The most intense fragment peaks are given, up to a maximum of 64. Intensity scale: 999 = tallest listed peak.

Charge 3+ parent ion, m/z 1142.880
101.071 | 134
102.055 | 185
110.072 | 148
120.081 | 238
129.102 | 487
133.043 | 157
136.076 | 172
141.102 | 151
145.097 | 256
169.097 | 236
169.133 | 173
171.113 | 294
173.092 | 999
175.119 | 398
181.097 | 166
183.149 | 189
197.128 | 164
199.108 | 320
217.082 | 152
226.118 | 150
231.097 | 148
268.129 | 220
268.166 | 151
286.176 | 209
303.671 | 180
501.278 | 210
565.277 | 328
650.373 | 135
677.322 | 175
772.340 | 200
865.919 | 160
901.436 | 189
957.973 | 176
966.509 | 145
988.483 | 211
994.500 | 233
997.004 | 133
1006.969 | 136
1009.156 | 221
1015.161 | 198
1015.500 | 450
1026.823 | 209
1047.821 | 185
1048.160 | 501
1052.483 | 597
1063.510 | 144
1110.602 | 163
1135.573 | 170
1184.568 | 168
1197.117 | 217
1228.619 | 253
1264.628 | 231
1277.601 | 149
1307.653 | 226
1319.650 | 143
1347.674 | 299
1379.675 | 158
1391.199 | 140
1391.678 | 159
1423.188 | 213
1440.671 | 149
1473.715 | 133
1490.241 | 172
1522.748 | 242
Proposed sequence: unknown
Neutral mass: 3425.618 Da

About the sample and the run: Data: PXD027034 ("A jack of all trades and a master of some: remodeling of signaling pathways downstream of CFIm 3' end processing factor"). The sample analysed here came from Homo sapiens. Conditions of this sample: material: cultured cells (cell line). For these measurements the instrument was Q Exactive HF.